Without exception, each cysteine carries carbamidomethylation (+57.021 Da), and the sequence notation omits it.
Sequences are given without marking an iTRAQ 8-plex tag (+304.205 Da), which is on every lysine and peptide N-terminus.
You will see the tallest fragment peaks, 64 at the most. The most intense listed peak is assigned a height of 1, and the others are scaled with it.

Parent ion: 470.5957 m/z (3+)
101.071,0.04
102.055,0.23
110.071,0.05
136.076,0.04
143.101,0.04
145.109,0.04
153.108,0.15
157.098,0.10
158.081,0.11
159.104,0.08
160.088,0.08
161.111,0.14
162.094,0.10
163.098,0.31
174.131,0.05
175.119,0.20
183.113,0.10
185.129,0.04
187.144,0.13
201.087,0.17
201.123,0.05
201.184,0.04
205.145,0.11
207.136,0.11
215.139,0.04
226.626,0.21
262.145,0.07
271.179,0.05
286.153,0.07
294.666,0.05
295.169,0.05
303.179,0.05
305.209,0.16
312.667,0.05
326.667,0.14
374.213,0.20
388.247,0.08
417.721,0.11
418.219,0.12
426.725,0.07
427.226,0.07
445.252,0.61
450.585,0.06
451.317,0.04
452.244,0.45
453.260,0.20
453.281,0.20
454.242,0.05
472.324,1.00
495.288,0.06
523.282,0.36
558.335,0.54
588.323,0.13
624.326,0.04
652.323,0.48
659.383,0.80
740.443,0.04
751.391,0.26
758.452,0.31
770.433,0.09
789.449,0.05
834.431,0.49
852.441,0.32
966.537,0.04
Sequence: M[Oxidation]AEVTIAAQR
Match confidence: almost certain
Molecular formula: C52[13C]7H104N17[15N]O19S; Calculated mass: 1408.7651 Da; Precursor mass error: +0.1 ppm; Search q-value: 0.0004; Source protein: Coatomer subunit beta (COPbeta, B7FZV8); Order not fixed by the main ion series: none
Assigned peaks:
101.071,0.04 (immonium Q)
102.055,0.23 (immonium E)
110.071,0.05 (n/a)
136.076,0.04 (n/a)
143.101,0.04 (n/a)
145.109,0.04 (n/a)
153.108,0.15 (n/a)
157.098,0.10 (n/a)
158.081,0.11 (n/a)
159.104,0.08 (n/a)
160.088,0.08 (n/a)
161.111,0.14 (n/a)
162.094,0.10 (n/a)
163.098,0.31 (n/a)
174.131,0.05 (n/a)
175.119,0.20 (y1)
183.113,0.10 (int(VT-H2O))
185.129,0.04 (int(IA))
187.144,0.13 (int(TI-CO))
201.087,0.17 (int(AE))
201.123,0.05 (int(VT))
201.184,0.04 (n/a)
205.145,0.11 (n/a)
207.136,0.11 (n/a)
215.139,0.04 (int(TI))
226.626,0.21 (n/a)
262.145,0.07 (n/a)
271.179,0.05 (n/a)
286.153,0.07 (y2-NH3)
294.666,0.05 (n/a)
295.169,0.05 (n/a)
303.179,0.05 (y2)
305.209,0.16 (n/a)
312.667,0.05 (n/a)
326.667,0.14 (n/a)
374.213,0.20 (y3)
388.247,0.08 (n/a)
417.721,0.11 (n/a)
418.219,0.12 (n/a)
426.725,0.07 (n/a)
427.226,0.07 (n/a)
445.252,0.61 (y4)
450.585,0.06 (n/a)
451.317,0.04 (n/a)
452.244,0.45 (b1)
453.260,0.20 (n/a)
453.281,0.20 (n/a)
454.242,0.05 (n/a)
472.324,1.00 (n/a)
495.288,0.06 (a2)
523.282,0.36 (b2)
558.335,0.54 (y5)
588.323,0.13 (n/a)
624.326,0.04 (a3)
652.323,0.48 (b3)
659.383,0.80 (y6)
740.443,0.04 (y7-H2O)
751.391,0.26 (b4)
758.452,0.31 (y7)
770.433,0.09 (n/a)
789.449,0.05 (n/a)
834.431,0.49 (b5-H2O)
852.441,0.32 (b5)
966.537,0.04 (n/a)

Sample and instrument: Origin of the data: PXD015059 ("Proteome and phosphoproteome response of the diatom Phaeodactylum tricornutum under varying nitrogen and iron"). Source species: Phaeodactylum tricornutum. Sample conditions: material: cells. The digest was prepared with trypsin. Instrument = LTQ Orbitrap Velos.